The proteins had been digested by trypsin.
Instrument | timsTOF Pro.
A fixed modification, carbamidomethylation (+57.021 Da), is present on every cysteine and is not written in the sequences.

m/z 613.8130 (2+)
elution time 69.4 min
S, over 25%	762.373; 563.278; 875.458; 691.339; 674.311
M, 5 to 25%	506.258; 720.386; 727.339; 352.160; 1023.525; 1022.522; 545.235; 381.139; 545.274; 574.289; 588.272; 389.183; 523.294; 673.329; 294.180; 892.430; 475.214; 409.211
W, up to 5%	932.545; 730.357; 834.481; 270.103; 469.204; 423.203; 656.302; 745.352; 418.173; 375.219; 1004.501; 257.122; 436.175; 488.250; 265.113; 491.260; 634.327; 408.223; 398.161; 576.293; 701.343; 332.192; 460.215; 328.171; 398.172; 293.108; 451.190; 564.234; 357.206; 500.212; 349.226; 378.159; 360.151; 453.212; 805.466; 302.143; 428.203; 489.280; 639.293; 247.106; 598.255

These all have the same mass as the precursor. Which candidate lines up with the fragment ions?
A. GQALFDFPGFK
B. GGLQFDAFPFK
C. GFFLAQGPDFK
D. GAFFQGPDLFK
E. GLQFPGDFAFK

Pick C, GFFLAQGPDFK.

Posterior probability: 0.99
Explained peaks: 257.122 [int(AQG)] | 294.180 [y2] | 352.160 [b3] | 360.151 [int(PDF)] | 408.223 [int(FFL)] | 409.211 [y3] | 488.250 [y4-H2O] | 506.258 [y4] | 545.274 [y5-H2O] | 563.278 [y5] | 576.293 [y10-H2O²⁺] | 673.329 [y6-H2O] | 674.311 [y6-NH3] | 691.339 [y6] | 745.352 [y7-NH3] | 762.373 [y7] | 875.458 [y8] | 1022.522 [y9] | 1023.525 [y9 isotope]